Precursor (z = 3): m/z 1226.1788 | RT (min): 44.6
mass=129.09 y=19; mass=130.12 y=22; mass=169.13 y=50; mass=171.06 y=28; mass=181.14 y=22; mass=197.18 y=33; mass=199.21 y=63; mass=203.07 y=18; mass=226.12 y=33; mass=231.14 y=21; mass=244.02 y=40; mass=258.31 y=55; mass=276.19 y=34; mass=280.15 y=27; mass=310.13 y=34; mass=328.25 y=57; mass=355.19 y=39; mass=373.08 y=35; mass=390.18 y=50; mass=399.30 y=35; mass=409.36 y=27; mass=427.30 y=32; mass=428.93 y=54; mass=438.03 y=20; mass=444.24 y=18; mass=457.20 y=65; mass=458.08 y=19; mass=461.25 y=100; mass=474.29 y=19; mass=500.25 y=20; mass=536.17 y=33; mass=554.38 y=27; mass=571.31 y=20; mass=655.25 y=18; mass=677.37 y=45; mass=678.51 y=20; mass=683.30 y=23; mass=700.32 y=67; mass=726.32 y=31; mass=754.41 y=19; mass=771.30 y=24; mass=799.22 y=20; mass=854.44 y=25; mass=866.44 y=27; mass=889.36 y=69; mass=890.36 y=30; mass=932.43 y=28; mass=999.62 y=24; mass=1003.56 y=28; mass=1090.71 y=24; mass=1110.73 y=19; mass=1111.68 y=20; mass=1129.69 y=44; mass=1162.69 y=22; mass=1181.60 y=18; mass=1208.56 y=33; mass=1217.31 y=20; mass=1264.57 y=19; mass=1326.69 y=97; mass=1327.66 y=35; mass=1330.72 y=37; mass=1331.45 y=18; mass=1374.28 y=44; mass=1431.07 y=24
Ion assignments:
129.09  y1-H2O
130.12  y1-NH3
169.13  a2
197.18  b2
231.14  y4^2
276.19  y2
280.15  b3-H2O
390.18  y3
427.30  b4
444.24  y4-NH3
461.25  y4
677.37  y6
678.51  y6 isotope
889.36  y8
890.36  y8 isotope
999.62  y17^2
1003.56  y9
1129.69  y19^2
1326.69  y12
1327.66  y12 isotope
1330.72  y23^2
1374.28  y24^2
Sequences that fit:
1. VPTEENEMSSEADMEC[Carbamidomethyl]LNQRPPENPDTDANEK [highly likely]
Modified residues: carbamidomethylation on C16 | Chemical formula: C146H230N42O63S3 | Share of listed intensity explained: 41% | Bond coverage: 13 of 31 | From protein: Isoform Beta of Heat shock protein 105 kDa (HSPH1, Q92598-2) | Species: Homo sapiens | Precursor neutral mass: 3675.515 Da | Residues the ladder does not order: V1-P2, T3-E4, E5-M8, S10-D13, M14-E15, C16-R20, P21-E23, P25-D26, T27-D28, E31-K32

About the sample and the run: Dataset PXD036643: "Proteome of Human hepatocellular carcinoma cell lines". Organism(s): Homo sapiens. The enzyme used for digestion was trypsin. The mass spectrometer used was Q Exactive HF, with HCD as the fragmentation method. MS2 resolution: low (0.5 m/z tolerance).